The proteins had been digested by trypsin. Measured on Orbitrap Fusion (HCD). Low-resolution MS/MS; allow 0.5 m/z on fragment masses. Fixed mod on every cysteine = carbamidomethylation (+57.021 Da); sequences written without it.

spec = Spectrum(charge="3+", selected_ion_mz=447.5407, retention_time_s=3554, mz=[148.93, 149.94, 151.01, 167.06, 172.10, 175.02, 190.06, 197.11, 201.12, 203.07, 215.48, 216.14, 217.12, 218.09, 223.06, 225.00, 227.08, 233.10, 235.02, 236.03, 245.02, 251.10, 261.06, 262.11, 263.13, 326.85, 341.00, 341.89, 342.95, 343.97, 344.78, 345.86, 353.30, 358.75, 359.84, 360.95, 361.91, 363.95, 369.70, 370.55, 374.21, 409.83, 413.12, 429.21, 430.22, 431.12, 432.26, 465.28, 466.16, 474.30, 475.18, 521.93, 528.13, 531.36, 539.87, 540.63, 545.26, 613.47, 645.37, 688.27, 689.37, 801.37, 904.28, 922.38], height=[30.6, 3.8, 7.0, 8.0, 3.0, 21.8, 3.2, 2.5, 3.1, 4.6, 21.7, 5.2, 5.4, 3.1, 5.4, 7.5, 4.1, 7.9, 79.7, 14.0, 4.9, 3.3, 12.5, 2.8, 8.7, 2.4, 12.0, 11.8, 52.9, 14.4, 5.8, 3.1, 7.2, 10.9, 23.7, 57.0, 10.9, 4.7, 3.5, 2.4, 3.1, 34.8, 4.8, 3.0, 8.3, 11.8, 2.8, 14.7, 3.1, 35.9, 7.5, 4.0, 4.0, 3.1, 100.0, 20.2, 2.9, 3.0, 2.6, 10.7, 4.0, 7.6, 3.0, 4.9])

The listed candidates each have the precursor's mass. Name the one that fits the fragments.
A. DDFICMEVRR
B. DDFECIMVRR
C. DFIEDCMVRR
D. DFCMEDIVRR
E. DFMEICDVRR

E

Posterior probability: 0.99
Peak identities: y1 = 175.02 | y3++ = 215.48 | a2 = 235.02 | b2-H2O = 245.02 | b2 = 263.13 | y5++ = 353.30 | y6++ = 409.83 | y3 = 430.22 | y7-H2O++ = 465.28 | y7++ = 474.30 | y8++ = 539.87 | y4 = 545.26 | y9++ = 613.47 | y5-NH3 = 688.27 | y5-NH3 M+1 = 689.37